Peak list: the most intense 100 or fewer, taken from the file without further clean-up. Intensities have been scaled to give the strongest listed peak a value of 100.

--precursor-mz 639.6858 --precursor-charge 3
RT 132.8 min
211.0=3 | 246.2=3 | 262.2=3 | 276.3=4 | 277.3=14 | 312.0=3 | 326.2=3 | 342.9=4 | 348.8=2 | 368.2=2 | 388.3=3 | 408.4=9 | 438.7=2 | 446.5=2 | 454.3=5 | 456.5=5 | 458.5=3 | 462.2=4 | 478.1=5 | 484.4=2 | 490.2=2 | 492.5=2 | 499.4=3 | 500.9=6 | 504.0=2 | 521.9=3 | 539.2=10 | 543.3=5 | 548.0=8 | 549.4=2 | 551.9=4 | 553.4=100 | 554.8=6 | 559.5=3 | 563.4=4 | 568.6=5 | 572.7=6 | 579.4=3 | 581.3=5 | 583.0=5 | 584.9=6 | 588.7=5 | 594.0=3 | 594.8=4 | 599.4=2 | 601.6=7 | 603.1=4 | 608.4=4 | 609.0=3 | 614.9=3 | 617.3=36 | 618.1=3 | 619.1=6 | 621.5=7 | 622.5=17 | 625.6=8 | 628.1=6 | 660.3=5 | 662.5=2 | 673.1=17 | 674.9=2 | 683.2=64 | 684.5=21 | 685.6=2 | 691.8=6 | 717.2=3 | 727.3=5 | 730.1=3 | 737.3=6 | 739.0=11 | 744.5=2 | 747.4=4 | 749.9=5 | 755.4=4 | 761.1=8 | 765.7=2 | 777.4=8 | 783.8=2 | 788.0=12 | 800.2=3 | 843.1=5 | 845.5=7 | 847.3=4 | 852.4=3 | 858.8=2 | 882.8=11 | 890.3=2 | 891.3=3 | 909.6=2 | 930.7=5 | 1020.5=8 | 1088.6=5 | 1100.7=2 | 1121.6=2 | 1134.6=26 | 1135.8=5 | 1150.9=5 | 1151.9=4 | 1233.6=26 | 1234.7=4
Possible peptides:
1. TIIMLTADAFGVMPPIAR (firm, 99%)
Modifications: none
Precursor mass error: +4.8 ppm
Backbone bonds with an ion: 6 of 17
Source protein: Phosphoenolpyruvate carboxykinase (ATP) (pckA, B5ZV86)
Position in protein: 344-361
Organism: Rhizobium leguminosarum
Observed mass: 1916.036 Da
Explained peaks:
246.2,y2
277.3,y5++
539.2,b10++
553.4,y5
617.3,b12++
673.1,y13++ or b6
683.2,b13++
684.5,y6
685.6,y6 13C
744.5,b7
1134.6,b11
1135.8,b11 13C
1233.6,b12
1234.7,b12 13C

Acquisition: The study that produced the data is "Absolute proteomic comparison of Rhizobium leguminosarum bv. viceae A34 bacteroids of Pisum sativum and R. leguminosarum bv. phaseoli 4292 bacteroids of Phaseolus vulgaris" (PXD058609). Sample details: material: root nodule bacteroids. Protein digestion was performed with trypsin. Tandem mass spectra were obtained on LTQ Orbitrap by means of CID fragmentation. The fragment scans are low resolution (about ±0.5 m/z).